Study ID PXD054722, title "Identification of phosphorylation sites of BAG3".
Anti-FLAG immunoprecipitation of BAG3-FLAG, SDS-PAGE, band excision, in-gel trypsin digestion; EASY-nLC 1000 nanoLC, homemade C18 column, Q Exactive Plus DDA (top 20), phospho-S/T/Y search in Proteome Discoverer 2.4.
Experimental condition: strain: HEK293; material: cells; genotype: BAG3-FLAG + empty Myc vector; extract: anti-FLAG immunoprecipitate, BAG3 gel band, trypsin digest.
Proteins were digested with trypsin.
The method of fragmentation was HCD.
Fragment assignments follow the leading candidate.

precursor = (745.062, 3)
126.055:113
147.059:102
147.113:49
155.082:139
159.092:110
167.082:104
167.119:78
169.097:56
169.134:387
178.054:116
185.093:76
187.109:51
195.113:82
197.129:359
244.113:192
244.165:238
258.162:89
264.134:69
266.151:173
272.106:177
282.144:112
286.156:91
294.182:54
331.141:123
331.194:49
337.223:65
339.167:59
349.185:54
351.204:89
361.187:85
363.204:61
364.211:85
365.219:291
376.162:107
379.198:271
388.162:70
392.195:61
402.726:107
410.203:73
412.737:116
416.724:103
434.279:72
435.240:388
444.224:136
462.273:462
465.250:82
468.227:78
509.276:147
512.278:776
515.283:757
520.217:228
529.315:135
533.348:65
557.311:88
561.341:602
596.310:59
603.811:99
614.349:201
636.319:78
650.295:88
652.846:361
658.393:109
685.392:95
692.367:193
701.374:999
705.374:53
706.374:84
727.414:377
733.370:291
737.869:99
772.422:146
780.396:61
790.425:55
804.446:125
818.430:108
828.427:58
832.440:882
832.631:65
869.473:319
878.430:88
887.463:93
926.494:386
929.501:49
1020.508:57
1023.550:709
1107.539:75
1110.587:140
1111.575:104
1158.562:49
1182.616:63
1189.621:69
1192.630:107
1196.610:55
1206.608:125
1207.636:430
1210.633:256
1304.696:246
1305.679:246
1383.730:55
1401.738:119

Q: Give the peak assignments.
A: 147.113 y1 +K, 244.165 y2 +P, 331.194 y3 +S, 515.283 y5 +PS, 614.349 y6 +V, 685.392 y7 +A, 772.422 y8 +S, 869.473 y9 +P, 435.240 y9++, 926.494 y10 +G, 1023.550 y11 +P, 512.278 y11++, 1110.587 y12 +S, 1207.636 y13 +P, 1304.696 y14 +P, 652.846 y14++, 1401.738 y15 +P, 701.374 y15++, 197.129 b2 +VP, 294.182 b3 +P, 365.219 b4 +A, 462.273 b5 +P, 561.341 b6 +V, 658.393 b7 +P, 832.440 b8 +C(pam), 929.501 b9 +P, 1210.633 b12 +PPS, 1189.621 y13-H2O, 1383.730 y15-H2O, 692.367 y15-H2O++, 1192.630 b12-H2O, 169.134 a2, 337.223 a4, 434.279 a5, 533.348 a6, 804.446 a8, 155.082 int(PG), 167.082 int(PS-H2O), 167.119 int(PP-CO), 169.097 int(PA), 185.093 int(PS), 195.113 int(PP), 244.113 int(PC(pam)-CO), 264.134 int(PPS-H2O), 266.151 int(PPA), 272.106 int(PC(pam)), 282.144 int(PPS), 339.167 int(PSPG), 363.204 int(PPAP), 379.198 int(PPPS), 410.203 int(PGPSA), 468.227 int(PVPC(pam)), 509.276 int(PGPSAV), 636.319 int(PAPVPC(pam)), 650.295 int(PC(pam)PPPS)

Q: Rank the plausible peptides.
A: VPPAPVPC(pam)PPPSPGPSAVPSSPK
Reliability: high